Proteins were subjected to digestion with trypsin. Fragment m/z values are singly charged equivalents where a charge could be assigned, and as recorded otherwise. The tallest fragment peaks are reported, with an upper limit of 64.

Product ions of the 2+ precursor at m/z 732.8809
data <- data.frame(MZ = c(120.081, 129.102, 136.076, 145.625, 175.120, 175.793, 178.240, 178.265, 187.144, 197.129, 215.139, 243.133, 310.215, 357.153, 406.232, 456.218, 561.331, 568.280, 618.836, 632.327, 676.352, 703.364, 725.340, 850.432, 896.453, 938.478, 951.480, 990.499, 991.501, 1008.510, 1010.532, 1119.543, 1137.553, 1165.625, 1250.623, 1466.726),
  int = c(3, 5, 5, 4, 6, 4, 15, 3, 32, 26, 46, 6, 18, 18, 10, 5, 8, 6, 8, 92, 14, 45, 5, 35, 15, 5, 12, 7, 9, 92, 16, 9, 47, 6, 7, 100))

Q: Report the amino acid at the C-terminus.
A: Lysine, symbol K.

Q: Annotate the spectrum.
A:
mz,ion
406.232,y4
632.327,y6
703.364,y7
850.432,y8
951.480,y9
1008.510,y10
1137.553,y11
1250.623,y12
676.352,y13^2
215.139,b2
129.102,y1-18
990.499,y10-18
1119.543,y11-18
197.129,b2-18
310.215,b3-18
187.144,a2
243.133,LE internal
120.081,F immonium

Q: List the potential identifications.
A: ITLEGTFAPQ[+0.9840]TGTK, probability 95%

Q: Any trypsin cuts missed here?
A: Count: 0.